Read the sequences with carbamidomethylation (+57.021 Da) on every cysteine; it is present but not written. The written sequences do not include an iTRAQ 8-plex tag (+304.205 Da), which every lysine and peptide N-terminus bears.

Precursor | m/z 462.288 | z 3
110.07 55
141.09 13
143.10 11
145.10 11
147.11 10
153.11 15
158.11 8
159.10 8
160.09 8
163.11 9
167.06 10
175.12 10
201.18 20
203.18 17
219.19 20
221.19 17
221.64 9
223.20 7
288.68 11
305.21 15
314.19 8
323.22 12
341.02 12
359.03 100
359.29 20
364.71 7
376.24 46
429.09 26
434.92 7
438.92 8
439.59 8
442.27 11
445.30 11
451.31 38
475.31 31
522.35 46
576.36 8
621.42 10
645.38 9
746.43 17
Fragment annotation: 451.31 = y1 +K, 522.35 = y2 +A, 621.42 = y3 +V, 376.24 = b1 +A, 475.31 = b2 +V, 576.36 = b3 +T, 645.38 = b4-18, 746.43 = b5-18, 305.21 = whole tag
Proposed sequence: AVTSTVAK
Certainty: 0.99
Modified residues: only the fixed ones | Monoisotopic mass: 1383.8547 Da | Matched intensity: 31% | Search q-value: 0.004 | Taxon: Penaeus vannamei

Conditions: Sample organism: Penaeus vannamei. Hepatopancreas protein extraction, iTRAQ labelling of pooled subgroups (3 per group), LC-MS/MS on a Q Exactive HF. Experimental condition: material: hepatopancreas; treatment: white spot syndrome virus infection; time: 12 h post infection. Protease for the digest: trypsin. Acquisition instrument: Q Exactive HF.